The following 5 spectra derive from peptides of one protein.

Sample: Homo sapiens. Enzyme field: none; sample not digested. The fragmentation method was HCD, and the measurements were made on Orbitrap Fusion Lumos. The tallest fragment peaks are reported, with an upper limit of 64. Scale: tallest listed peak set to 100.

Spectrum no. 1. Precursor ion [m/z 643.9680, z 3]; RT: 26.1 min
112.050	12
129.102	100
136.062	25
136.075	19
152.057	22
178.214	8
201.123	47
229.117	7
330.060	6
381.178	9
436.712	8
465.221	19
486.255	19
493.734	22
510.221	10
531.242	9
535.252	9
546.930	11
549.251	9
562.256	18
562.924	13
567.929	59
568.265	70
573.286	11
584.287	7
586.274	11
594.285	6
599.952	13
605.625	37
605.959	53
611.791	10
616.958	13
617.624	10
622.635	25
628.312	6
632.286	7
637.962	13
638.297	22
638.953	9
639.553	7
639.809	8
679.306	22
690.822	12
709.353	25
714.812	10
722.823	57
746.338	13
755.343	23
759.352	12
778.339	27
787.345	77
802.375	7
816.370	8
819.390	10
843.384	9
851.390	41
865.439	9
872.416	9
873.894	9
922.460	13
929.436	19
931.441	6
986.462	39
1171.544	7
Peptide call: DLKESGEGQGGYAKEM[Oxidation]SK
Estimated probability: 99%
Marked peaks:
ion	m/z
y1-H2O+	129.10
imm. Y	136.08
a2+	201.12
b2+	229.12
y3+	381.18
y7++	436.71
y8++	465.22
b4+	486.26
y9++	493.73
y4+	510.22
y10-NH3++	549.25
y16+++	567.93
y16+++ 13C	568.27
b5+	573.29
y11++	586.27
y17+++	605.63
y17+++ 13C	605.96
precursor-CH4SO+++	622.64
precursor-H2O+++	637.96
precursor-NH3+++	638.30
y13++	679.31
y14-CH4SO++	690.82
y6+	709.35
y14++	722.82
y15-CH4SO++	755.34
b7+	759.35
y15-H2O++	778.34
y15++	787.35
b8+	816.37
y16-CH4SO++	819.39
y16++	851.39
y8-CH4SO+	865.44
y7+	872.42
y9-CH4SO+	922.46
y8+	929.44
y9+	986.46
y11+	1171.54

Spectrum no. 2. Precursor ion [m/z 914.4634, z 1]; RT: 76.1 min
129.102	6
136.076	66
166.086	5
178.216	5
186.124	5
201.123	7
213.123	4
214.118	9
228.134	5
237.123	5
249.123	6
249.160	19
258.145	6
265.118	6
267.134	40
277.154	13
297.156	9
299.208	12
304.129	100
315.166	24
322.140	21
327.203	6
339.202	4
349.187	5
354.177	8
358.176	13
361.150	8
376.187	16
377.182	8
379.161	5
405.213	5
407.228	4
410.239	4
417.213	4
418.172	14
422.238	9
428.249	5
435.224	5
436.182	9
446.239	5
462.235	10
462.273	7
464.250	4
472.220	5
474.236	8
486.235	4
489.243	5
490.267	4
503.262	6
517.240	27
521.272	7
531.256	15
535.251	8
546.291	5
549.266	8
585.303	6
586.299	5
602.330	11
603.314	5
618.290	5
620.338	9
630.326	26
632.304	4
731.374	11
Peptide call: GTYIGGVTF
Estimated probability: 99%
Marked peaks:
ion	m/z
imm. Y	136.08
y1+	166.09
internal GGV	214.12
internal IGG	228.13
y2-H2O+	249.12
internal GVT	258.15
y2+	267.13
internal GGVT	315.17
b3+	322.14
internal IGGV	327.20
y4-H2O+	405.21
a4+	407.23
b4-H2O+	417.21
b4+	435.22
y5-H2O+	462.24
b5-H2O+	474.24
a6+	521.27
b6-H2O+	531.26
b6+	549.27
b7-H2O+	630.33
b8-H2O+	731.37

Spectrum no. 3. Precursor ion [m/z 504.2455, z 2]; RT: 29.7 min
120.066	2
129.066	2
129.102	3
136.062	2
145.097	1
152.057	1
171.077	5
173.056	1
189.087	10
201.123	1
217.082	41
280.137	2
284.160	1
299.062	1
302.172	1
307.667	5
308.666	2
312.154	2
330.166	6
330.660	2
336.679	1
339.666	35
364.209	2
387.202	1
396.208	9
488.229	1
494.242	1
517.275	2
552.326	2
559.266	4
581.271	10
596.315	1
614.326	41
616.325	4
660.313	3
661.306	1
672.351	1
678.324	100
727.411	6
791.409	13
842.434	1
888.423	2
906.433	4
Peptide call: TDLPSRM[Oxidation]AT
Estimated probability: 99%
Marked peaks:
ion	m/z
y1+	120.07
a2+	189.09
b2+	217.08
a3+	302.17
y6-CH4SO++	307.67
b3-H2O+	312.15
b3+	330.17
y6-H2O++	330.66
y6++	339.67
y7-CH4SO++	364.21
y7-H2O++	387.20
y7++	396.21
internal PSRM[Oxidation]	488.23
y4+	494.24
y5-CH4SO+	517.28
internal PSRM[Oxidation]A	559.27
y5+	581.27
y6-CH4SO+	614.33
y6-H2O+	660.31
y6+	678.32
y7-CH4SO+	727.41
y7+	791.41
y8-CH4SO+	842.43
b8+	888.42
y8+	906.43

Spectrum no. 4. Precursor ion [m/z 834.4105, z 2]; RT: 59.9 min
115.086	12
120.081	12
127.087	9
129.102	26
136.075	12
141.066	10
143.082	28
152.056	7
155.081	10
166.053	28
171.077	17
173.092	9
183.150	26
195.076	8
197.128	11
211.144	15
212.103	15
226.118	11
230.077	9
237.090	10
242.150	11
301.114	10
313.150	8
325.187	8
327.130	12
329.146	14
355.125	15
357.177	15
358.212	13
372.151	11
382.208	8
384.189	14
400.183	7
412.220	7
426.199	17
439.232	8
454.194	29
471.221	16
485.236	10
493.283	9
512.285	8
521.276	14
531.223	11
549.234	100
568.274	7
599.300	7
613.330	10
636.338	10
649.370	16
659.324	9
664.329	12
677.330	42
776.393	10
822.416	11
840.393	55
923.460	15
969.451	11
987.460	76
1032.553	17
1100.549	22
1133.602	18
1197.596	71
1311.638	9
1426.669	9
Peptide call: AAVDNPIFYKPNTAM[Oxidation]
Estimated probability: 99%
Marked peaks:
ion	m/z
a2+	115.09
imm. F	120.08
imm. Y	136.08
b2+	143.08
y1+	166.05
y2-CH4SO+	173.09
internal PI-CO	183.15
internal PI	211.14
internal NP	212.10
internal DN	230.08
y2+	237.09
b3+	242.15
internal PNT	313.15
internal NPI	325.19
internal DNP	327.13
internal VDN	329.15
b4+	357.18
internal PIF	358.21
internal PNTA	384.19
internal AVDN	400.18
internal VDNP	426.20
internal FYK	439.23
b5-NH3+	454.19
b5+	471.22
y5-CH4SO+	485.24
internal PIFY	521.28
y5-H2O+	531.22
y5+	549.23
b6+	568.27
y10++	599.30
y6-CH4SO+	613.33
internal PIFYK	649.37
y6-H2O+	659.32
b7-NH3+	664.33
y6+	677.33
y7-CH4SO+	776.39
y7+	840.39
y8-CH4SO+	923.46
y8-H2O+	969.45
y8+	987.46
y9+	1100.55
y10-CH4SO+	1133.60
y10+	1197.60
y11+	1311.64
y12+	1426.67

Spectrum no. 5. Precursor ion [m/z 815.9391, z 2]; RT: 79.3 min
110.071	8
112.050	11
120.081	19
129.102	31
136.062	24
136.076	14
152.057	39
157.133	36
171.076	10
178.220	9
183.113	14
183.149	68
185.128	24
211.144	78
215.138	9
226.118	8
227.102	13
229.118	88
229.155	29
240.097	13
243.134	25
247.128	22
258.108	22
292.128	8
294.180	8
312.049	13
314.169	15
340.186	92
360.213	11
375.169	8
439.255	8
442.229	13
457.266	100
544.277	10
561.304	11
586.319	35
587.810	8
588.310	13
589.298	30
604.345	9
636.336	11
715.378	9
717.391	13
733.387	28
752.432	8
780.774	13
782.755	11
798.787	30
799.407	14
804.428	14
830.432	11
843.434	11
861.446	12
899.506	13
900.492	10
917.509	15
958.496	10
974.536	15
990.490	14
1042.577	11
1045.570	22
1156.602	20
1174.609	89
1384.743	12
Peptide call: ALEQFKSLGAEPLEV
Estimated probability: 99%
Marked peaks:
ion	m/z
imm. F	120.08
a2+	157.13
internal PL-CO	183.15
b2+	185.13
internal PL	211.14
internal LE-CO	215.14
internal EP	227.10
y2-H2O+	229.12
internal EQ-H2O	240.10
internal LE	243.13
y2+	247.13
internal EQ	258.11
b3+	314.17
internal EPL	340.19
y3+	360.21
y4-H2O+	439.26
b4+	442.23
y4+	457.27
a5+	561.30
b11++	587.81
b5+	589.30
b12++	636.34
b6+	717.39
b7+	804.43
b8-H2O+	899.51
b8+	917.51
b9+	974.54
y10+	1042.58
b10+	1045.57
b11-H2O+	1156.60
b11+	1174.61
b13+	1384.74

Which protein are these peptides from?
NAD(P) transhydrogenase, mitochondrial (NNT, Q13423).

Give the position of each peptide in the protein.
ALEQFKSLGAEPLEV (262-276), DLKESGEGQGGYAKEMSK (277-294), TDLPSRMAT (374-382), GTYIGGVTF (745-753), AAVDNPIFYKPNTAM (1050-1064).

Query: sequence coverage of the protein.
They cover 6% of the protein, 66 of its 1086 residues.